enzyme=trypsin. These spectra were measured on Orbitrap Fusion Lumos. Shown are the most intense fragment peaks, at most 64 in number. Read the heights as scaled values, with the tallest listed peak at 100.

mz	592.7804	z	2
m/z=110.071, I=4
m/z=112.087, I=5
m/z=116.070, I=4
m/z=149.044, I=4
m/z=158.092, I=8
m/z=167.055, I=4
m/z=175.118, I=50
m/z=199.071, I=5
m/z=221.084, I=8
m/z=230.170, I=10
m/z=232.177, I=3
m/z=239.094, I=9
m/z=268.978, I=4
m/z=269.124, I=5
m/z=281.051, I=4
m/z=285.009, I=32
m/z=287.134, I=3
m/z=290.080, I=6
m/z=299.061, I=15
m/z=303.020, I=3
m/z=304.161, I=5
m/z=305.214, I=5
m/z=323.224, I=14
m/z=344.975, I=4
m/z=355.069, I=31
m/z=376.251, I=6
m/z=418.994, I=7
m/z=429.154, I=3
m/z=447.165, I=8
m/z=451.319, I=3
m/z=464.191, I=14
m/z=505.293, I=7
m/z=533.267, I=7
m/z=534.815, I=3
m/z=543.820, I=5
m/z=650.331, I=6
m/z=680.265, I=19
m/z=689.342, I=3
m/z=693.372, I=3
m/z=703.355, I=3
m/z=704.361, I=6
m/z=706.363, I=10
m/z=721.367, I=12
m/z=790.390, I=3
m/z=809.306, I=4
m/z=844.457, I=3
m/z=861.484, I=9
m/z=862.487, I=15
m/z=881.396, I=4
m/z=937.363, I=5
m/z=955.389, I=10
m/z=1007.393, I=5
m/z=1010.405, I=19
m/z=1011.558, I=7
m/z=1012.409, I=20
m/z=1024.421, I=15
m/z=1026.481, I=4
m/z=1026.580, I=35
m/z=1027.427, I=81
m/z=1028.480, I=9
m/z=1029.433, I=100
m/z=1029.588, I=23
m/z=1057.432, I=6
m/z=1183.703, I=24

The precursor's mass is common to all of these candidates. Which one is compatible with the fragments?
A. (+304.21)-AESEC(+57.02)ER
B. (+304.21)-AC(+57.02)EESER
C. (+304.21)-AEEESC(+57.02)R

A - (+304.21)-AESEC(+57.02)ER.

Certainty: near certain, 99%
Peak identities:
ion	m/z
y1+	175.118
y5+	680.265
y3+	464.191
b4+	721.367
y1-NH3+	158.092
y3-NH3+	447.165
b2+	505.293
b1+	376.251
cleaved tag	305.214
imm. R-NH3	112.087
y2+	304.161
y6+	809.306
b5+	881.396
a4+	693.372
y2-NH3+	287.134
b4-H2O+	703.355